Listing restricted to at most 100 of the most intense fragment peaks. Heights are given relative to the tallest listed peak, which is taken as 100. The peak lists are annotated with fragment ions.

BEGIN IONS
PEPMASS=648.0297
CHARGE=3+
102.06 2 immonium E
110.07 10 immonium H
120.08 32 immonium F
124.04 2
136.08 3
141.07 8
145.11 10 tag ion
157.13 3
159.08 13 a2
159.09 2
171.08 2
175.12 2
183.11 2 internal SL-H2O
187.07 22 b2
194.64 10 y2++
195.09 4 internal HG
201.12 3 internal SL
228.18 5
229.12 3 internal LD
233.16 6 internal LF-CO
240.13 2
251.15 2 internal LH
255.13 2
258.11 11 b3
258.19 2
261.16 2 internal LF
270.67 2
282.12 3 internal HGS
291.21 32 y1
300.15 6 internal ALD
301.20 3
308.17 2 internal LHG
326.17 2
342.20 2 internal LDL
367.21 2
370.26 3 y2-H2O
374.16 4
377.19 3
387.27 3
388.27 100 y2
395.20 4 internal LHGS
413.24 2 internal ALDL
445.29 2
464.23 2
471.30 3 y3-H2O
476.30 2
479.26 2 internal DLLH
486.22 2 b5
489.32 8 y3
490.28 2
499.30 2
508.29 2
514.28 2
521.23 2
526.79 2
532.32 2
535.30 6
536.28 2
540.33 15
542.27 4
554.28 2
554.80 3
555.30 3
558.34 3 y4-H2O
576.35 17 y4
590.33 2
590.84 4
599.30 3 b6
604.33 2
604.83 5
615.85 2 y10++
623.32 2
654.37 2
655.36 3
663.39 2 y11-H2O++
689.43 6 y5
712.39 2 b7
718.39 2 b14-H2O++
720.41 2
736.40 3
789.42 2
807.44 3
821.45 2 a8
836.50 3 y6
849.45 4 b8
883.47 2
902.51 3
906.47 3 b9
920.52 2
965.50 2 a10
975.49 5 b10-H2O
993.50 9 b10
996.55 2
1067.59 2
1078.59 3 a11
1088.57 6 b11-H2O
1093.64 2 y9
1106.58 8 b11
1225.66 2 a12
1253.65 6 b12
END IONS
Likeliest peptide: GEALDLLHGSLFLSTPK(itraq4) [firm, 99%]
Mods: an iTRAQ 4-plex tag on K17
Precursor error: -1.1 ppm
Intensity explained: 73%
Bonds covered: 14 of 16
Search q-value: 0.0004
Protein's organism: Mus musculus
Precursor neutral mass: 1941.067 Da
Order not shown by the fragments: G1-E2, L4-D5

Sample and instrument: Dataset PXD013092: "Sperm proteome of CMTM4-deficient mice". Species of origin: Mus musculus. The sample was digested using trypsin. Instrument | Q Exactive.